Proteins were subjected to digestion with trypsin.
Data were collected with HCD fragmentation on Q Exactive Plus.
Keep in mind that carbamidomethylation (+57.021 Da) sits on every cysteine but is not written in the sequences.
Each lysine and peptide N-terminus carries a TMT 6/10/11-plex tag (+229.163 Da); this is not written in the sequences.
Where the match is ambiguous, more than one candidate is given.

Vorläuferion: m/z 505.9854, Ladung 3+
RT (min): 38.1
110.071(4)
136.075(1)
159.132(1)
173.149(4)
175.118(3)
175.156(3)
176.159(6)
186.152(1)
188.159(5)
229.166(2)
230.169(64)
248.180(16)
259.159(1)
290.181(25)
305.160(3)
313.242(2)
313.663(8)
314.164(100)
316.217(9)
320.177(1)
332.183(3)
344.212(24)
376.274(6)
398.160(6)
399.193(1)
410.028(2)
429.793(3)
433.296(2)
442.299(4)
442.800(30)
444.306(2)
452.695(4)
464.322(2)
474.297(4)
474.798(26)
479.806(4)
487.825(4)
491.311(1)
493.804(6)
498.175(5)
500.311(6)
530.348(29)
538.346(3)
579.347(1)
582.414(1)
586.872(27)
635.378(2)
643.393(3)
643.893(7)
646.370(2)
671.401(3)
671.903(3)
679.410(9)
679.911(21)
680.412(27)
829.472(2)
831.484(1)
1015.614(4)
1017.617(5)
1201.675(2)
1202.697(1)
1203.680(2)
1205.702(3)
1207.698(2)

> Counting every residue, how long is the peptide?
It has 8 residues.

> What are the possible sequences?
NPTSKPGK (near certain)

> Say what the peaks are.
- intact tag, 230.169
- a1, 316.217
- b1, 344.212
- y1, 376.274
- y2, 433.296
- y4++, 444.306
- y5++, 487.825
- b5++, 493.804
- prec-NH3+++, 500.311
- y3, 530.348
- y6++, 538.346
- y7++, 586.872
- int(PTSK), 643.393